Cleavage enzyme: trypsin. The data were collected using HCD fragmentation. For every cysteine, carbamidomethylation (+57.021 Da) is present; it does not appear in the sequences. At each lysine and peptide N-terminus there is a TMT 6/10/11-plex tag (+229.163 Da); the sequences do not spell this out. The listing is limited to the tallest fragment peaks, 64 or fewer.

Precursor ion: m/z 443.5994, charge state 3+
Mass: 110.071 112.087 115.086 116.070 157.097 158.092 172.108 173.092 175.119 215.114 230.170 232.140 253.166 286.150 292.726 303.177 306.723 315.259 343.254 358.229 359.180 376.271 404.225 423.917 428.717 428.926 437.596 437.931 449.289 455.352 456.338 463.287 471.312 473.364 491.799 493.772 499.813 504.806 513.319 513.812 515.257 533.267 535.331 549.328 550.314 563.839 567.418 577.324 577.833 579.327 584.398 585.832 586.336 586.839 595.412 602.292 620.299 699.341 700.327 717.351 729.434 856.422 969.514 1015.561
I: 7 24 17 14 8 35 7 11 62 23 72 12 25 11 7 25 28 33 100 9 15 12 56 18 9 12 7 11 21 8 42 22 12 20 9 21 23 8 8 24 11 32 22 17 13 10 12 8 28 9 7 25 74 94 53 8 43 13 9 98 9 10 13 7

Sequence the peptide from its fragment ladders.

Precursor m/z = 443.5994, charge = 3+, neutral mass = 1327.776 Da.

y series, read from the C-terminus, starting from water plus a proton (19.018):
y1 175.119: +156.101 = R
y2 232.140: +57.021 = G
y3 303.177: +71.037 = A
y4 404.225: +101.048 = T
y5 533.267: +129.042 = E
y6 620.299: +87.032 = S
y7 717.351: +97.052 = P
Gap from the last y ion to MH+: 611.43 = unidentified residues

Series: b; read from: N-terminus; start: a proton (1.007):
b1 343.254: +342.247 = L/I with the terminal +229.16
b2 456.338: +113.084 = L/I

Joining the ladders at b 456.338 and y 717.351: 156.10 = R

IIRPSETAGR matches; calculated mass 1327.777 Da. Telling L from I takes more than these masses.

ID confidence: 0.99
Labelled peaks: 343.254 -> b1, 717.351 -> y7, 230.170 -> tag ion, 175.119 -> y1, 404.225 -> y4, 595.412 -> b3-NH3, 620.299 -> y6, 456.338 -> b2, 158.092 -> y1-NH3, 315.259 -> a1, 533.267 -> y5, 306.723 -> b3²⁺, 303.177 -> y3, 513.812 -> b7²⁺, 112.087 -> immonium R-NH3, 215.114 -> y2-NH3, 463.287 -> b6²⁺, 493.772 -> y9²⁺, 549.328 -> b8²⁺, 359.180 -> y7²⁺, 969.514 -> y9-NH3, 699.341 -> y7-H2O, 232.140 -> y2, 286.150 -> y3-NH3, 173.092 -> int. TA, 515.257 -> y5-H2O, 437.931 -> prec-H2O³⁺ 13C, 856.422 -> y8-NH3, 700.327 -> y7-NH3, 428.717 -> y8-NH3²⁺, 504.806 -> b7-H2O²⁺, 602.292 -> y6-H2O, 437.596 -> prec-H2O³⁺